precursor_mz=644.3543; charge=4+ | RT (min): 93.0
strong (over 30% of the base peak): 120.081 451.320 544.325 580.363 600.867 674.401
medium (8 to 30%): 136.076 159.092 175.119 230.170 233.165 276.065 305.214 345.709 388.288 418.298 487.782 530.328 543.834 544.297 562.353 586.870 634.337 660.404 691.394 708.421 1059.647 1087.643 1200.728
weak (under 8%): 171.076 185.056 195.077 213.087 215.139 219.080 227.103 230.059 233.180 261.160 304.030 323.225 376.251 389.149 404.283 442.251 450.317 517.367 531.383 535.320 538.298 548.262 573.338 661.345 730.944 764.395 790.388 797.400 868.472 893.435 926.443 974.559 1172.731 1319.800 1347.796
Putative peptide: [+304.2071]-IRPESSILFLC[+57.0215]DMQEK[+304.2071]
Conf.: 99%
Mods: a TMTpro tag on the N-terminus, carbamidomethylation on C11 and a TMTpro tag on K16; Chemical formula: C101[13C]14H190N24[15N]4O33S2; Mass error: +1.5 ppm; Cleavages seen: 10 of 15; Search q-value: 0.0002
Assignments:
* 120.081 = Imm-F
* 600.867 = b8²⁺
* 451.320 = y1
* 674.401 = b9²⁺
* 544.325 = b7²⁺
* 580.363 = y2
* 305.214 = tag ion
* 276.065 = internal C[+57.0215]D
* 691.394 = y3-NH3
* 487.782 = b6²⁺
* 1200.728 = b8
* 418.298 = b1
* 562.353 = y2-H2O
* 1087.643 = b7
* 708.421 = y3
* 233.165 = internal LF-CO
* 345.709 = y3-H2O²⁺
* 1059.647 = a7
* 730.944 = b10²⁺
* 1172.731 = a8
* 868.472 = b12²⁺
* 261.160 = internal LF
* 1319.800 = a9
* 974.559 = b6
* 389.149 = internal LC[+57.0215]D
* 227.103 = internal PE
* 535.320 = b7-H2O²⁺
* 1347.796 = b9

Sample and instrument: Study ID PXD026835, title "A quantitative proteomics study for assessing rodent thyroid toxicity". Sample organism: Rattus norvegicus. Conditions of this sample: strain: Wistar (RjHan:WI), male; material: liver; fraction: 2. Protein digestion was performed with trypsin. Measured on Q Exactive HF (HCD).